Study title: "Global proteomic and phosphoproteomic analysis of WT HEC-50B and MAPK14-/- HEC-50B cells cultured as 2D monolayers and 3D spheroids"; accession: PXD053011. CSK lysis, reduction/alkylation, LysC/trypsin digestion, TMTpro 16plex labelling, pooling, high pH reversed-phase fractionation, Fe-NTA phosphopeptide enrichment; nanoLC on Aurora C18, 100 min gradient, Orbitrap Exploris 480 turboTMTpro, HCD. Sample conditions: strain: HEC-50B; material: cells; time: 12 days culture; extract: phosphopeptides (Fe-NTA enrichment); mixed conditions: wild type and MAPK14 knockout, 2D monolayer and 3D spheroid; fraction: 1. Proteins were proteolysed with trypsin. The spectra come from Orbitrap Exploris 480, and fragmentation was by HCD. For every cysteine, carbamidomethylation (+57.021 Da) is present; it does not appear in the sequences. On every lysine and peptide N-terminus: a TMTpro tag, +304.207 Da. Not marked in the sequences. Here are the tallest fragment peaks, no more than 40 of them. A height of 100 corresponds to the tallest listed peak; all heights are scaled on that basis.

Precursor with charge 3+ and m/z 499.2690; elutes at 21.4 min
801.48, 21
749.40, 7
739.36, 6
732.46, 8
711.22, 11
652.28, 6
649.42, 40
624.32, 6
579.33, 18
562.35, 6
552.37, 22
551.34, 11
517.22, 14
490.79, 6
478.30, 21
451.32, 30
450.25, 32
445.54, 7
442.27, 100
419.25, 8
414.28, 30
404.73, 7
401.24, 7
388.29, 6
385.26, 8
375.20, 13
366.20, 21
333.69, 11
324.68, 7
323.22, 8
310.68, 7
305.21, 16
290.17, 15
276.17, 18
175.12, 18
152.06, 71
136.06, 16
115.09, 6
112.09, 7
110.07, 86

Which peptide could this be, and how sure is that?
HHST(ph)PTK, fairly confident; HHS(ph)TPTK, doubtful
The peaks do not settle the modification site.

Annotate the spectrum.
[(442.27, "b1+"), (110.07, "imm. H"), (649.42, "y3+"), (414.28, "a1+"), (451.32, "y1+"), (552.37, "y2+"), (579.33, "b2+"), (305.21, "whole tag"), (290.17, "b2++"), (375.20, "b4-H3PO4++"), (333.69, "b3++"), (551.34, "a2+"), (732.46, "y4-H3PO4+"), (324.68, "b3-H2O++"), (749.40, "b4-H3PO4+")]

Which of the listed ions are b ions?
b1, b2 and b3.

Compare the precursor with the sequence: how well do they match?
The theoretical value, m/z 499.2687, yields a relative error of +0.7 ppm.

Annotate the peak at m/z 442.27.
m/z 442.27 = b1+; the first residue (H), charge 1+.

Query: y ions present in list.
y1, y2 and y3.